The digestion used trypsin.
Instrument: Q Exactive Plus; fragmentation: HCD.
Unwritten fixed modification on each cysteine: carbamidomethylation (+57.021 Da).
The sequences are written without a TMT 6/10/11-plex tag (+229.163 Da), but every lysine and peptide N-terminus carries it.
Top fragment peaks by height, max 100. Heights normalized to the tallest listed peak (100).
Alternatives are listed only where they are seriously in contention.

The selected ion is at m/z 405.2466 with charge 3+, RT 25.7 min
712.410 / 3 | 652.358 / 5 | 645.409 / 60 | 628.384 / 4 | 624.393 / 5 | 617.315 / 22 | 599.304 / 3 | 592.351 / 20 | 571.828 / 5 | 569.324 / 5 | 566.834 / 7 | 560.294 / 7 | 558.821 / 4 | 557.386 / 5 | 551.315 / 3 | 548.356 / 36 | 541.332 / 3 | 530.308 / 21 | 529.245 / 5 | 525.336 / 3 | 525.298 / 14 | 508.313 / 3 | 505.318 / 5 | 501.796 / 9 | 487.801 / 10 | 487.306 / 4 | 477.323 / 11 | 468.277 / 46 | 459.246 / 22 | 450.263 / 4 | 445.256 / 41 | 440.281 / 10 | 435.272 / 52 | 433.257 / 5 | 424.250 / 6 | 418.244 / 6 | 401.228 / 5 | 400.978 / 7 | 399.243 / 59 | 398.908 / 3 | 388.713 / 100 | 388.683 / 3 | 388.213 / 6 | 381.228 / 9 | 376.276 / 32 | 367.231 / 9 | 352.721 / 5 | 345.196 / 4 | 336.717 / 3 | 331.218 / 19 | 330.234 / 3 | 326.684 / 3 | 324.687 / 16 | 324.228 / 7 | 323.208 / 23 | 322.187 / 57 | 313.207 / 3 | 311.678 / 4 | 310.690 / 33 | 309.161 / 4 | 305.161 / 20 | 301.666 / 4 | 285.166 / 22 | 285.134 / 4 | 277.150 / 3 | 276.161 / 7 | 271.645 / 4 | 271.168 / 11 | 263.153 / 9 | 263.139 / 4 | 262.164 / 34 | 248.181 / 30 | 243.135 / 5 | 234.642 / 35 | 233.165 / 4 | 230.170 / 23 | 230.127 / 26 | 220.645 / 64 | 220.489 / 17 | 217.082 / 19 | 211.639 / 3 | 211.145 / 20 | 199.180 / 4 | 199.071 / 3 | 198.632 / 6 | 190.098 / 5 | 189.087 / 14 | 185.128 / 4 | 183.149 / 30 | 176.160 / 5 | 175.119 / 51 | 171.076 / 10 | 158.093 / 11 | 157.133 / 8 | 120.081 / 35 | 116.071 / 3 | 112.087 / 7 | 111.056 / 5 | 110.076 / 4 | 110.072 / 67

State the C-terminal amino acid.
R = arginine.

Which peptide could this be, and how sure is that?
  THTPIIFR | very strong

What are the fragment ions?
immonium H at 110.072, immonium R-NH3 at 112.087, immonium F at 120.081, y1-NH3 at 158.093, y1 at 175.119, int PI-CO at 183.149, int PI at 211.145, intact tag at 230.170, b2^2+ at 234.642, b3-H2O^2+ at 276.161, b3^2+ at 285.166, y2-NH3 at 305.161, y2 at 322.187, y5^2+ at 323.208, int PII at 324.228, b4-H2O^2+ at 324.687, b1 at 331.218, b5-H2O^2+ at 381.228, precursor-H2O^3+ at 399.243, y3-NH3 at 418.244, y7-H2O^2+ at 433.257, y3 at 435.272, a2 at 440.281, b2-H2O at 450.263, b2 at 468.277, a3 at 541.332, y4 at 548.356, b3-H2O at 551.315, b3 at 569.324, y5-NH3 at 628.384, y5 at 645.409

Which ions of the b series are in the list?
b1, b2 and b3.